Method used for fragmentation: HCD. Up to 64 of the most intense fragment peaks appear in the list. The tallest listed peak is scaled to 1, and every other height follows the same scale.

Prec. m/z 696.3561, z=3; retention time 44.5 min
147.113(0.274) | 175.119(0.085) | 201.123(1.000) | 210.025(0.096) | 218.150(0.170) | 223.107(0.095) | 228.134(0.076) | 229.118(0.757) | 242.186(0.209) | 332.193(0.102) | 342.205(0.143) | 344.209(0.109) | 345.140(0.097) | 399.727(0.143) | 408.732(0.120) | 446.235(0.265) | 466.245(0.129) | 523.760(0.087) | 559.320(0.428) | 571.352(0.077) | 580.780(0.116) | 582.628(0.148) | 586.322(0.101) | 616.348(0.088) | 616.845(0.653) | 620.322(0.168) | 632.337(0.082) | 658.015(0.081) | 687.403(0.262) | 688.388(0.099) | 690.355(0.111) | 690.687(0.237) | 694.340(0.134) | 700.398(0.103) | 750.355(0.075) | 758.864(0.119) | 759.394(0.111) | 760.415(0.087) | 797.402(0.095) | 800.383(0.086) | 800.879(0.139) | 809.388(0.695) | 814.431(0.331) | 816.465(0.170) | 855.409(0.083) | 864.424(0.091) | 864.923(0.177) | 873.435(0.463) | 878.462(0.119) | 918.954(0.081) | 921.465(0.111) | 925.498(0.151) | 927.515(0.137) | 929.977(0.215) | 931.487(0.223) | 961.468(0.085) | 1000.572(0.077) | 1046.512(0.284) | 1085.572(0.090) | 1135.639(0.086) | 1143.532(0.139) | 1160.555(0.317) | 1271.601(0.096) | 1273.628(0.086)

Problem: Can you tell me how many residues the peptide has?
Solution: 18 residues in total.

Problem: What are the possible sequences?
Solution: DLLKTENLNDDEKLNNAK
How sure: 99%
Next best: none close

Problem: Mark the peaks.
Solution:
y1 147.11
a2 201.12
y2 218.15
NL internal 228.13
b2 229.12
LK internal 242.19
y3 332.19
b3 342.21
y6++ 344.21
TEN internal 345.14
y7-H2O++ 399.73
y7++ 408.73
y4 446.24
y8++ 466.25
y9++ 523.76
y5 559.32
y10++ 580.78
y15+++ 582.63
y16+++ 620.32
y17+++ 658.02
p-H2O+++ 690.36
p-NH3+++ 690.69
y12++ 694.34
y13-NH3++ 750.36
y13++ 758.86
b7-NH3 797.40
y14-H2O++ 800.38
y14-NH3++ 800.88
y14++ 809.39
b7 814.43
y7 816.47
y15-H2O++ 864.42
y15-NH3++ 864.92
y15++ 873.44
y16-NH3++ 921.47
b8 927.52
y16++ 929.98
y8 931.49
y9 1046.51
y10-NH3 1143.53
y10 1160.56
b11 1271.60
y11 1273.63